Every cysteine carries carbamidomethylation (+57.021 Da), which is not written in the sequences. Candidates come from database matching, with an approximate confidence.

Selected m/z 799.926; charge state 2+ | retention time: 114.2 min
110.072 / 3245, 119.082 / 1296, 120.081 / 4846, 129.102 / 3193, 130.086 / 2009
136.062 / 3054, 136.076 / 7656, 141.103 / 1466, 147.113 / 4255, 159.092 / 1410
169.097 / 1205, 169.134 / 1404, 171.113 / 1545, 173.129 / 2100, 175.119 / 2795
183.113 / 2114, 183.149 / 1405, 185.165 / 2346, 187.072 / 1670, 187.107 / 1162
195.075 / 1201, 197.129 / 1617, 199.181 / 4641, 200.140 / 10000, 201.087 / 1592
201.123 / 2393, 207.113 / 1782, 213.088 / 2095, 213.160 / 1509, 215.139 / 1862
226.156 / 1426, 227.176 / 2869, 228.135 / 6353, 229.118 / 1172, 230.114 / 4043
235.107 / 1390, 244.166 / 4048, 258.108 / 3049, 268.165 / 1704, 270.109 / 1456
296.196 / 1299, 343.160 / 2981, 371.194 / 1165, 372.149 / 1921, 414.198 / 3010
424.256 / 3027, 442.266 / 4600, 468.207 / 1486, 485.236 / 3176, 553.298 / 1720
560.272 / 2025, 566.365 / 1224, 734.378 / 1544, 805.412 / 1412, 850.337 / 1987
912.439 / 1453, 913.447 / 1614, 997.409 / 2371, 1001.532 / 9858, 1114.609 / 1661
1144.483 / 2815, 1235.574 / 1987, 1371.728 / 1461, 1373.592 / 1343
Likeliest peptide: NIDAALPVAYEPTPK - 99%
Modifications: none; Cleavages seen: 10 of 14; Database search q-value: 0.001; From protein: Dolichyl-diphosphooligosaccharide--protein glycosyltransferase subunit 2 (ostd-1, P91390); Position in protein: 148-162; Species: Caenorhabditis elegans; Specificity: one end was not made by the enzyme; Residues the ladder does not order: N1-I2, P7-V8, Y10-E11, P12-T13
Peaks accounted for: y1-H2O (129.10), y1-NH3 (130.09), Imm-Y (136.08), y1 (147.11), int. PV-CO (169.13), int. VA (171.11), int. DA (187.07), int. PV (197.13), a2 (200.14), int. ID-CO (201.12), int. AY-CO (207.11), y2-H2O (226.16), b2 (228.14), int. ID (229.12), int. AY (235.11), y2 (244.17), int. DAA (258.11), int. PVA (268.17), b3 (343.16), int. IDAA (371.19), b4 (414.20), y4-H2O (424.26), y4 (442.27), b5-NH3 (468.21), b5 (485.24), y5-H2O (553.30), int. PVAYE (560.27), y6 (734.38), y7 (805.41), y9 (1001.53), y10 (1114.61), y13 (1371.73)

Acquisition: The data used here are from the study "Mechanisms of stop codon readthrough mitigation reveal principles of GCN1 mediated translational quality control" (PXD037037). The study covers Caenorhabditis elegans and Homo sapiens. The digesting enzyme was trypsin. Fragmentation by HCD; spectra measured on Q Exactive HF.